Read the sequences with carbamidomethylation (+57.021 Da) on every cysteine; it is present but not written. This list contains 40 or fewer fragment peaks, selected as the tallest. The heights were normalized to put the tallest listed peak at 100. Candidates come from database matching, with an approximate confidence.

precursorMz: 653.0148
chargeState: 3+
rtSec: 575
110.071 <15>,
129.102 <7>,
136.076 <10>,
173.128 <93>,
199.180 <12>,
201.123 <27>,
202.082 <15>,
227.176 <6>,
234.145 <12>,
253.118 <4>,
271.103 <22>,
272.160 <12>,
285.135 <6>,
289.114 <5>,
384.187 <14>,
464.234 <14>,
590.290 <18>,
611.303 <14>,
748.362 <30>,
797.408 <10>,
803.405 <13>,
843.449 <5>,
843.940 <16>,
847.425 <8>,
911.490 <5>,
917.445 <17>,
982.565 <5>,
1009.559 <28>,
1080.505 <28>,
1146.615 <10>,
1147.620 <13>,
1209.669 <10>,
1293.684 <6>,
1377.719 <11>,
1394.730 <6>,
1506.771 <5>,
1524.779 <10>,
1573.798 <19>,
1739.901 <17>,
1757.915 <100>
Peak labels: 110.07: imm(H), 129.10: y1-H2O, 173.13: a2, 201.12: b2, 234.15: y2, 272.16: b3, 464.23: y4, 611.30: y5, 748.36: y6, 843.45: y14(2+), 847.43: y7, 1209.67: b11, 1739.90: y15-NH3
Matches: {"SIAIMRPNNLVHFTESK": "very likely"}
Modifications: none; Monoisotopic mass: 1956.0251 Da; Matched intensity: 39%; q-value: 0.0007; Measured neutral mass: 1956.023 Da; Residues the ladder does not order: S1-I2, I4-L10, T14-E15, S16-K17

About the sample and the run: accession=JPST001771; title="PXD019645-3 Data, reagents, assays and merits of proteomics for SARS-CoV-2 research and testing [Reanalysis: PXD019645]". Recorded for this sample: material: cells. For digestion, trypsin was used. Data were collected on Orbitrap Fusion Lumos.